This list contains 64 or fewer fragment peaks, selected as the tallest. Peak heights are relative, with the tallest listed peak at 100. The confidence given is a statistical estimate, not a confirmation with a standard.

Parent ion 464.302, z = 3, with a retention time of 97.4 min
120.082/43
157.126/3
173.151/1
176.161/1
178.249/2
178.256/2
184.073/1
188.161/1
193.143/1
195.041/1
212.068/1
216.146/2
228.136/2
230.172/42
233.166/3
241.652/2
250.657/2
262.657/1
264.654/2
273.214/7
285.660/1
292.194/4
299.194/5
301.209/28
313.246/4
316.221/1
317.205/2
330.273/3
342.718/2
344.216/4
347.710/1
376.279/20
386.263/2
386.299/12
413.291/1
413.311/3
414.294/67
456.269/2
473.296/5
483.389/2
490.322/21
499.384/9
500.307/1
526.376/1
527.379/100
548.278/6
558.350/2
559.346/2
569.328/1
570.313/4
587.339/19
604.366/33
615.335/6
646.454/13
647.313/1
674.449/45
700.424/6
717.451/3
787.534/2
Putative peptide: (+229.16)-AILFINNK(+229.16)
How sure: 0.99
Chemical formula: C60[13C]8H113N13[15N]2O15
Explained intensity: 84%
Protein match: Hydrogenase large subunit domain protein (Dhaf_0996, B8FYG9)
Protein's organism: Desulfitobacterium hafniense
Interpreted peaks: y1 = 376.279, y2 = 490.322, y3 = 604.366, y4 = 717.451, b1 = 301.209, b2 = 414.294, b3 = 527.379, b4 = 674.449, b5 = 787.534, y2-NH3 = 473.296, y3-NH3 = 587.339, y4-NH3 = 700.424, a1 = 273.214, a2 = 386.299, a3 = 499.384, a4 = 646.454, int IN = 228.136, immonium F = 120.082, whole tag = 230.172

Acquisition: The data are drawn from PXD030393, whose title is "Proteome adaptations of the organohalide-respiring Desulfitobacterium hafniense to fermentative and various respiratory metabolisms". The sample analysed here came from Desulfitobacterium hafniense DCB-2. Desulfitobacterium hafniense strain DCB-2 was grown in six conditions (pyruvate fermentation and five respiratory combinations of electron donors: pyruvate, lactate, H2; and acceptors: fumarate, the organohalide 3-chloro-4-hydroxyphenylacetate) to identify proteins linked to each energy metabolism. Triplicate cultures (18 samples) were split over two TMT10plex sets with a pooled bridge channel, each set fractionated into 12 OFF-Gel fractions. The sample: strain: DCB-2; material: cells; extract: OFF-Gel peptide fraction; fraction: 12. Digest: trypsin. Tandem mass spectra were obtained on Orbitrap Fusion Lumos by means of HCD fragmentation.